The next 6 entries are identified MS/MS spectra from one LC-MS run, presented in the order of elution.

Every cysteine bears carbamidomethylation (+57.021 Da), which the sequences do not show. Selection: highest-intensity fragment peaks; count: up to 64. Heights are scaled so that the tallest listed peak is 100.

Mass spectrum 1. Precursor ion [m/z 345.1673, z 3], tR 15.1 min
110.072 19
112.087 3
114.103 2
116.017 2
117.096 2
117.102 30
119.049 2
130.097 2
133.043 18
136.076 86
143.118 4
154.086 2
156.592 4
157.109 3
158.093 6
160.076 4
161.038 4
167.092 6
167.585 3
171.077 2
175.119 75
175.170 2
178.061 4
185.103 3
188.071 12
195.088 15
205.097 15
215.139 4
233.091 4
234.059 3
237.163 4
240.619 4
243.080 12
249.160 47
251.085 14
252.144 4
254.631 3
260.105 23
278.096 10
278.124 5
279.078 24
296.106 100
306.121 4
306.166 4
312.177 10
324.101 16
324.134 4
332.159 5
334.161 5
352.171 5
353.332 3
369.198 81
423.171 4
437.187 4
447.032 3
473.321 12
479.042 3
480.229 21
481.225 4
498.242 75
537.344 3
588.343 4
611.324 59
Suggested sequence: VCYIEGHR 0.99
Elemental formula: C44H68N14O13S; Measured neutral mass: 1032.480 Da
Peaks accounted for:
  110.072 immonium H
  112.087 immonium R-NH3
  133.043 immonium C(cam)
  136.076 immonium Y
  156.592 y2++
  157.109 y1-H2O
  158.093 y1-NH3
  167.092 int. GH-CO
  175.119 y1
  185.103 y3++
  195.088 int. GH
  240.619 y4-H2O++
  260.105 b2
  296.106 int. CY-CO
  306.166 y5++
  312.177 y2
  324.101 int. CY
  352.171 y3-NH3
  369.198 y3
  423.171 b3
  437.187 int. CYI
  480.229 y4-H2O
  498.242 y4
  611.324 y5

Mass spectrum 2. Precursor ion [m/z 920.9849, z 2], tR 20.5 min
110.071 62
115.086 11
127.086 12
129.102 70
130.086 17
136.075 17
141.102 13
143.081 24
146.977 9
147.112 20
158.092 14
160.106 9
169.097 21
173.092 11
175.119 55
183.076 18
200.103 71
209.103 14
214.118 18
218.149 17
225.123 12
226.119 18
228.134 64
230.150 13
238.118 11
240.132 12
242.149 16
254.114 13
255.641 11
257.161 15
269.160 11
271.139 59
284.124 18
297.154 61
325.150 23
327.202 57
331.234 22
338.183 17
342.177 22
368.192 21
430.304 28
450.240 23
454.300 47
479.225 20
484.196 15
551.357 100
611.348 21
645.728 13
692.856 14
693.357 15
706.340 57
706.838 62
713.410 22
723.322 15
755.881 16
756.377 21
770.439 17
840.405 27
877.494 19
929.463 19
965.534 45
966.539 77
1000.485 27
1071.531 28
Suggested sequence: LQAHEAAHAAAGPGEVLAK 0.99
Elemental formula: C80H129N25O25; Measured neutral mass: 1839.955 Da
Peaks accounted for:
  110.071 immonium H
  129.102 y1-H2O
  130.086 y1-NH3
  147.112 y1
  200.103 int. AAG
  214.118 int. AAA
  218.149 y2
  225.123 b2-NH3
  226.119 int. AGP
  242.149 b2
  271.139 int. AAAG
  284.124 int. PGE
  297.154 int. AAGP
  331.234 y3
  430.304 y4
  450.240 b4
  706.340 b15++
  706.838 b15++ M+1
  713.410 y7
  755.881 b16++
  756.377 y16-NH3++
  770.439 y8
  840.405 b8-H2O
  929.463 b9
  965.534 y11-H2O
  966.539 y11-NH3
  1000.485 b10
  1071.531 b11

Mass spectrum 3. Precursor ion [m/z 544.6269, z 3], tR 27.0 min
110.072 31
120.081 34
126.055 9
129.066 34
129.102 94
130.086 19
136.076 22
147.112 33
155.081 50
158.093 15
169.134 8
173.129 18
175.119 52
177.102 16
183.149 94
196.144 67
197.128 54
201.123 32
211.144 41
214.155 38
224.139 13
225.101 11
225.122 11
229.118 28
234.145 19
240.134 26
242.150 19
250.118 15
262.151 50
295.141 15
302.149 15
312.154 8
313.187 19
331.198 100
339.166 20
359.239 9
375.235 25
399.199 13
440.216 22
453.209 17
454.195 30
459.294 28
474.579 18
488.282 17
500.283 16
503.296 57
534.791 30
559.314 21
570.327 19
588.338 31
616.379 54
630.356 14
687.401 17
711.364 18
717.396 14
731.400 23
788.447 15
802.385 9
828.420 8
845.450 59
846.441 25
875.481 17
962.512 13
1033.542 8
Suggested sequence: LPPGFSASSTVEKPSK 0.99
Elemental formula: C73H118N18O24; Measured neutral mass: 1630.859 Da
Peaks accounted for:
  120.081 immonium F
  129.102 y1-H2O
  130.086 y1-NH3
  147.112 y1
  183.149 a2
  211.144 b2
  234.145 y2
  302.149 int. PGF
  313.187 y3-H2O
  331.198 y3
  399.199 int. PPGF
  459.294 y4
  474.579 y14+++
  570.327 y5-H2O
  588.338 y5
  687.401 y6
  711.364 y14++
  788.447 y7
  875.481 y8
  962.512 y9
  1033.542 y10

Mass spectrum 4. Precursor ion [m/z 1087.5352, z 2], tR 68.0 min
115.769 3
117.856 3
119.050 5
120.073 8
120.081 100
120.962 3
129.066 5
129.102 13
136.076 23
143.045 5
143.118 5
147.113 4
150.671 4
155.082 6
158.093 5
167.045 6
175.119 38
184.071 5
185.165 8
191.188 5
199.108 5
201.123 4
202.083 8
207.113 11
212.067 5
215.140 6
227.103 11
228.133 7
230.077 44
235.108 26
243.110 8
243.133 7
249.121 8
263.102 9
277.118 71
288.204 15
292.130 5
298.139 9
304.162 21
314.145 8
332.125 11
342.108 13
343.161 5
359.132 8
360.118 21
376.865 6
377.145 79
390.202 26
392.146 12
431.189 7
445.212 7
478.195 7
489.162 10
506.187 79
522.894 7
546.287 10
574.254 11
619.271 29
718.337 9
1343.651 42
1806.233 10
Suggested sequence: NDFEIVLPENAEKELEER 0.99
Elemental formula: C94H148N24O35; Measured neutral mass: 2173.056 Da
Peaks accounted for:
  120.081 immonium F
  158.093 y1-NH3
  175.119 y1
  199.108 int. PE-CO
  202.083 a2
  212.067 b2-H2O
  215.140 int. EI-CO
  227.103 int. PE
  230.077 b2
  235.108 int. DF-CO
  243.133 int. EI
  249.121 int. FE-CO
  263.102 int. DF
  277.118 int. FE
  304.162 y2
  359.132 b3-H2O
  360.118 b3-NH3
  377.145 b3
  390.202 int. FEI
  392.146 int. DFE
  478.195 a4
  489.162 b4-NH3
  506.187 b4
  546.287 y4
  619.271 b5
  718.337 b6
  1343.651 y11

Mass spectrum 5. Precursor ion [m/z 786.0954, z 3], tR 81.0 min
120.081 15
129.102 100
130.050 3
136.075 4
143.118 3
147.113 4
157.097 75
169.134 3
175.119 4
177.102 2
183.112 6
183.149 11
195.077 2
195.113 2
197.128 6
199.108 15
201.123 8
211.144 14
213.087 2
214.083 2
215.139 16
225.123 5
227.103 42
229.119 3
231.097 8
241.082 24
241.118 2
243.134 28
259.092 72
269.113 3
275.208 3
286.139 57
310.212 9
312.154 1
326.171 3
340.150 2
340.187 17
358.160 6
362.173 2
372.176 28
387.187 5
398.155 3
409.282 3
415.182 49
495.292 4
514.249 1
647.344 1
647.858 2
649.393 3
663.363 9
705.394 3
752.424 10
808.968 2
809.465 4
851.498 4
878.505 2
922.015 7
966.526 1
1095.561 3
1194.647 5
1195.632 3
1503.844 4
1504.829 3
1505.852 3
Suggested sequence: EEVLWPVLRSDAFSGLTALPR 0.90
Elemental formula: C108H170N28O31; Measured neutral mass: 2355.264 Da
Peaks accounted for:
  120.081 immonium F
  175.119 y1
  231.097 a2
  241.082 b2-H2O
  259.092 b2
  340.150 b3-H2O
  358.160 b3
  752.424 y14++
  966.526 b8
  1503.844 y14

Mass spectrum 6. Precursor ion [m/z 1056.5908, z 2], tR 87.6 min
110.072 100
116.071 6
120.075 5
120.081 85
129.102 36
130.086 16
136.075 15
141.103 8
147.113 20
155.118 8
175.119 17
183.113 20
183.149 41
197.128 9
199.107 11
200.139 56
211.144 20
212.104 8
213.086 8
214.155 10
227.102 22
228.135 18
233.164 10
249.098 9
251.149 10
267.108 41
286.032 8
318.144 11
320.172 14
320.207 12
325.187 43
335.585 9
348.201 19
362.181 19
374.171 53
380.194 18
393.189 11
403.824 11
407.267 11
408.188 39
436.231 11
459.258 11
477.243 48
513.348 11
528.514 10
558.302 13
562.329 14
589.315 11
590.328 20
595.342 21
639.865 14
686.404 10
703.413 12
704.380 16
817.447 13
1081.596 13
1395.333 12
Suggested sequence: NLPLHELITPEFISTFIK 0.90
Elemental formula: C101H158N22O27; Measured neutral mass: 2111.167 Da
Peaks accounted for:
  110.072 immonium H
  120.081 immonium F
  129.102 y1-H2O
  130.086 y1-NH3
  147.113 y1
  200.139 a2
  228.135 b2
  325.187 b3
  348.201 int. PLH
  362.181 int. LHE-H2O
  374.171 int. PEF
  380.194 int. LHE
  407.267 y3
  477.243 int. PLHE
  558.302 b5-NH3
  590.328 int. PLHEL
  595.342 y5
  639.865 y11-NH3++
  703.413 int. PLHELI
  704.380 b6
  817.447 b7
  1081.596 y9

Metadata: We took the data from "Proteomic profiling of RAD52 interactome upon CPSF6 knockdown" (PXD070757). Sample source (organism): Homo sapiens. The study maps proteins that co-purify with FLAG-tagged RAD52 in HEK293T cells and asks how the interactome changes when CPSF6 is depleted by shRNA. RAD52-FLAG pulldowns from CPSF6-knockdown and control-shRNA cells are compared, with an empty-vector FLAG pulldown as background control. Cells lysed in HEPES/Triton buffer, anti-FLAG M2 agarose immunoprecipitation, SDS elution, short SDS-PAGE run, in-gel trypsin digestion, nanoLC-MS/MS on Q Exactive. The digesting enzyme was trypsin. Setup: Q Exactive, HCD.